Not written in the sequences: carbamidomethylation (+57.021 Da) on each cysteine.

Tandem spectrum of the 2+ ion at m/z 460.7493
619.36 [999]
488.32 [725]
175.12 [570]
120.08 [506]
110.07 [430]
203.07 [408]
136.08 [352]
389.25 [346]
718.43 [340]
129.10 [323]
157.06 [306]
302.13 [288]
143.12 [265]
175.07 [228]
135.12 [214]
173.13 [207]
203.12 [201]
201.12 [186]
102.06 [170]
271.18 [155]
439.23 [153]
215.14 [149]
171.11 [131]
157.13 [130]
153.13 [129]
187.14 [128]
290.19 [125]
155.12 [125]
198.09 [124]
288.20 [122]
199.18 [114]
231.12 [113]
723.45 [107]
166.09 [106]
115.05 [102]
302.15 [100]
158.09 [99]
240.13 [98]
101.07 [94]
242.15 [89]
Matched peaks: 175.12 is y1+; 288.20 is y2+; 389.25 is y3+; 488.32 is y4+; 619.36 is y5+; 718.43 is y6+; 203.07 is b2+; 302.13 is b3+; 158.09 is y1-NH3+; 271.18 is y2-NH3+; 175.07 is a2+; 173.13 is int VT-CO; 187.14 is int TI-CO; 201.12 is int VT; 203.12 is int VM-CO; 215.14 is int TI; 231.12 is int VM
Matches:
1. SDVMVTIR, probability 99%
Formula: C38H69N11O13S | Theoretical neutral mass: 919.4797 Da | Mass error: +4.7 ppm | Backbone bonds with an ion: 6 of 7 | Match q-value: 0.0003 | Protein: Electrogenic aspartate/glutamate antiporter SLC25A12, mitochondrial (Slc25a12, Q8BH59) | Species: Mus musculus | Cleavage: one end was not made by the enzyme

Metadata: This one is from Mus musculus. Sample details: treatment: pulsed SILAC heavy lysine diet. Proteins were digested with trypsin. Fragmentation used: HCD.